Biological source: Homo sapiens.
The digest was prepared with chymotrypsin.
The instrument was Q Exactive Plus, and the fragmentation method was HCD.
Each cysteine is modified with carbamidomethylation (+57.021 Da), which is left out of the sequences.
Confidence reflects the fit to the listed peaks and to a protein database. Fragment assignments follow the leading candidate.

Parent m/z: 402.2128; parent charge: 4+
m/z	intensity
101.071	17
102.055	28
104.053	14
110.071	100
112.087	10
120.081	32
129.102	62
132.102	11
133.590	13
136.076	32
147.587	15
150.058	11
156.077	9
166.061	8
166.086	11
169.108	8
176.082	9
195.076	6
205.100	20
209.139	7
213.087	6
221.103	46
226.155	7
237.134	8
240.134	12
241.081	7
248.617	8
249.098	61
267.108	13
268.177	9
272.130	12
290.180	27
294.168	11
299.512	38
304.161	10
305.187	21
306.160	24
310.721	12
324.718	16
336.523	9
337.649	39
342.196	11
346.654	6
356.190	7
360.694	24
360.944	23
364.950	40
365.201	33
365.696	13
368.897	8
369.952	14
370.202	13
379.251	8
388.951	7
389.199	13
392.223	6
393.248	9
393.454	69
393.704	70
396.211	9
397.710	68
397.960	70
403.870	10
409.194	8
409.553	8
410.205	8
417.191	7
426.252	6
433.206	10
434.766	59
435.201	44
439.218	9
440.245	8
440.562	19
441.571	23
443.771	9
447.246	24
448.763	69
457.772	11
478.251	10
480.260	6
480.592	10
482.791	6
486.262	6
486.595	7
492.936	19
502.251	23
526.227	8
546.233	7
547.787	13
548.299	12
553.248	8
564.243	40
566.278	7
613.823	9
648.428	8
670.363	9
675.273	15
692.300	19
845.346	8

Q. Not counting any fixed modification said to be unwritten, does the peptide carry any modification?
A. None to report.

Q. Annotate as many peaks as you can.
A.
- y1 +M, 150.06
- y2 +R, 306.16
- y3 +E, 435.20
- y4 +E, 564.24
- y5 +Q, 692.30
- y5^2, 346.65
- y9^2, 613.82
- y9^3, 409.55
- y10^2 +L, 670.36
- y10^3, 447.25
- y11^3 +H, 492.94
- y11^4, 369.95
- b2 +EH, 267.11
- b7^2, 457.77
- b11^3, 486.26
- y3-18, 417.19
- y4-18, 546.23
- y5-17, 675.27
- y5-18^2, 337.65
- b2-18, 249.10
- b7-18^2, 448.76
- a1, 102.06
- parent-18^4, 397.71
- parent-17^4, 397.96
- Imm-Q, 101.07
- Imm-M, 104.05
- Imm-H, 110.07
- Imm-R-17, 112.09
- y11^4 13C, 370.20
- b11^3 13C, 486.60

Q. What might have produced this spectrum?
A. EHLKRLHQEERM
How sure: secure, 99%